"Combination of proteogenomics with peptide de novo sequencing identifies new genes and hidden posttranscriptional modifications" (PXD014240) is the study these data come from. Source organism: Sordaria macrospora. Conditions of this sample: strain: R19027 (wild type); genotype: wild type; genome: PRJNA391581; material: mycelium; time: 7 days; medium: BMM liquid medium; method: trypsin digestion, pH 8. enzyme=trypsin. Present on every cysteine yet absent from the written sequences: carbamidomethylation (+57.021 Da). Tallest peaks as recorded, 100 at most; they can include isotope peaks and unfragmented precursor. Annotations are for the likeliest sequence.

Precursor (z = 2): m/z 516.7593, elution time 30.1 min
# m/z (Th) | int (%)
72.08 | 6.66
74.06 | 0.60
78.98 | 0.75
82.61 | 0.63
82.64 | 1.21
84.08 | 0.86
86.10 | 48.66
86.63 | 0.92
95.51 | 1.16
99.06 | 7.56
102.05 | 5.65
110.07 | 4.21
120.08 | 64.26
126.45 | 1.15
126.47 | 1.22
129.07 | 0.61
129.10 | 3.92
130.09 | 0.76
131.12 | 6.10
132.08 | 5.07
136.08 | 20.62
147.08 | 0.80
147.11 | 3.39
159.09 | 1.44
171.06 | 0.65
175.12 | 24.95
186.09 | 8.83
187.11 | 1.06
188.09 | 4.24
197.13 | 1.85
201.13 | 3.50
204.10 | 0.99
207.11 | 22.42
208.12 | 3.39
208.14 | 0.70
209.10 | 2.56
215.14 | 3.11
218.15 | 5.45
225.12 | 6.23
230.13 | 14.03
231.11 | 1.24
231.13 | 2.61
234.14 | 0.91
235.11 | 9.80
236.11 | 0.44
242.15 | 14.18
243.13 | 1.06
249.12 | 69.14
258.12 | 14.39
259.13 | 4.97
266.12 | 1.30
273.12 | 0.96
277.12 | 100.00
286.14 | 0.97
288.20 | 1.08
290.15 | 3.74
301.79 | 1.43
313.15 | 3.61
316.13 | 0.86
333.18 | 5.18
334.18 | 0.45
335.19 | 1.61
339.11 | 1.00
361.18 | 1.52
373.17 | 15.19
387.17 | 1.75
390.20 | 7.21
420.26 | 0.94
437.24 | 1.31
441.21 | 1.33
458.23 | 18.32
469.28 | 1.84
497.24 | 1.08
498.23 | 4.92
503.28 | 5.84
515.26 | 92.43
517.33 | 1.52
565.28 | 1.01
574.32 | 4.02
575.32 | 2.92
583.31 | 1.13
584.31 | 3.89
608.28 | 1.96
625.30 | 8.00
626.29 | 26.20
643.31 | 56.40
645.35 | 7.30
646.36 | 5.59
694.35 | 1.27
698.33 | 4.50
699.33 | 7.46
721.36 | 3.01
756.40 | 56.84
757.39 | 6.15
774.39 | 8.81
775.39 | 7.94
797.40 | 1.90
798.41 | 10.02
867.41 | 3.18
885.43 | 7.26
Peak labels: 175.12 -> y1 +R, 290.15 -> y2 +D, 361.18 -> y3 +A, 458.23 -> y4 +P, 643.31 -> y6 +QG, 756.40 -> y7 +I, 885.43 -> y8 +E, 277.12 -> b2 +FE, 390.20 -> b3 +I, 273.12 -> y2-NH3, 441.21 -> y4-NH3, 497.24 -> y5-H2O, 498.23 -> y5-NH3, 625.30 -> y6-H2O, 626.29 -> y6-NH3, 313.15 -> y6-H2O^2, 249.12 -> a2, 215.14 -> internal EI-CO, 225.12 -> internal EI-H2O, 242.15 -> internal IQ, 243.13 -> internal EI, 86.10 -> imm. L/I, 102.05 -> imm. E, 120.08 -> imm. F
Possible sequences:
#1 FEIQGPADR (almost certain)
Modifications: none | Precursor mass error: +0.4 ppm | Share of listed intensity explained: 58% | Organism: Sordaria macrospora | Termini: one end was not made by the enzyme | Order taken from the database: Q4-G5